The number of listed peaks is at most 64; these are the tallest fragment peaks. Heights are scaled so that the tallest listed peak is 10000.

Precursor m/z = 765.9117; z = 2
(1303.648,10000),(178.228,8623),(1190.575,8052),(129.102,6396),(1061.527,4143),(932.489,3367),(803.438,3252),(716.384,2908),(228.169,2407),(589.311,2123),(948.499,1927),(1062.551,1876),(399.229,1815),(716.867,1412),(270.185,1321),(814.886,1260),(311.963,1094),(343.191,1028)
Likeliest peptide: VKLEEETLSNVGGR
Probability correct: 99%
Mods: none
Formula: C64H111N19O24
Precursor error: +2.6 ppm
Backbone bonds with an ion: 7 of 13
Protein match: Uncharacterized protein (I4F81_008824, A0ACC3C8N0)
Protein positions: 117-130
Measured neutral mass: 1529.809 Da
Annotated peaks: 228.169 = b2, 343.191 = y7-NH3^2+, 589.311 = y6, 716.384 = y13^2+, 803.438 = y8, 932.489 = y9, 1061.527 = y10, 1190.575 = y11, 1303.648 = y12

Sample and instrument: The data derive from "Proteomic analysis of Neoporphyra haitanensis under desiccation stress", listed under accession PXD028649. The biological material was derived from Pyropia haitanensis. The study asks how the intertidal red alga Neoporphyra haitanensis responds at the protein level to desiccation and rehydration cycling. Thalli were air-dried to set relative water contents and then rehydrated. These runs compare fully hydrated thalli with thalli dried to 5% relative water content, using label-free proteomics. Freeze-dried thalli lysed in SDT buffer, acetone-precipitated, trypsin-digested, desalted; peptides fractionated and analysed by nano-LC (Easy-nLC 1200, PepMap C18) MS/MS on an Orbitrap Fusion Lumos; label-free quantification. Conditions of this sample: material: thalli; treatment: hydrated (control). The proteins underwent trypsin digestion. Instrument used: Orbitrap Fusion Lumos. Fragmentation used: HCD.